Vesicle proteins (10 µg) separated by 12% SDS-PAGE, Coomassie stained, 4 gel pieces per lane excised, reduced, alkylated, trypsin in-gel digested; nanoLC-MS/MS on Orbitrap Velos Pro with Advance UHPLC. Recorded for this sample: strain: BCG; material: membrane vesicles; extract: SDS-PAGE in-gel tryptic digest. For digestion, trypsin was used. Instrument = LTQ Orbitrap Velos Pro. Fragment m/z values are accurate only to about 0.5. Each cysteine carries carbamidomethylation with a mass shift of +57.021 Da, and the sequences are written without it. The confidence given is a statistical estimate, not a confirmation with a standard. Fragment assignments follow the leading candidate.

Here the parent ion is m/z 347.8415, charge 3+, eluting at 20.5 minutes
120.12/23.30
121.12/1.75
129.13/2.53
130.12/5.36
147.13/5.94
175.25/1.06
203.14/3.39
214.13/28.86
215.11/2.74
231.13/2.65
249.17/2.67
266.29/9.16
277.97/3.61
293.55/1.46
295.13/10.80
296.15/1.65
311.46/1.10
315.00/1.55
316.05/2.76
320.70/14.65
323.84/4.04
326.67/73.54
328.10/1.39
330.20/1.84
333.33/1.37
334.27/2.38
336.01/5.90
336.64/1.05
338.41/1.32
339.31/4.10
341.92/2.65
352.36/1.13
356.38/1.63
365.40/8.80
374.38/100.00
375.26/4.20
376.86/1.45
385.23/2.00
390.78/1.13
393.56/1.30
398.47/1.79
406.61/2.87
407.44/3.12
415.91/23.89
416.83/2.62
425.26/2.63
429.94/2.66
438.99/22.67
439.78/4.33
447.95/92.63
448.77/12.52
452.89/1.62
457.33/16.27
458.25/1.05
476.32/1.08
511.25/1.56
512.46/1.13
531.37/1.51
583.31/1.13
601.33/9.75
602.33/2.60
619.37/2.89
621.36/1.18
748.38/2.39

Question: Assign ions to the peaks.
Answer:
147.13 → y1
266.29 → y4²⁺
323.84 → y5²⁺
374.38 → y6²⁺
447.95 → y7²⁺
295.13 → b2
334.27 → b5²⁺
129.13 → y1-H2O
130.12 → y1-NH3
365.40 → y6-H2O²⁺
120.12 → F immonium

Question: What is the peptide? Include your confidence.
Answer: FM[+15.9949]TDRLDK, very high, 99%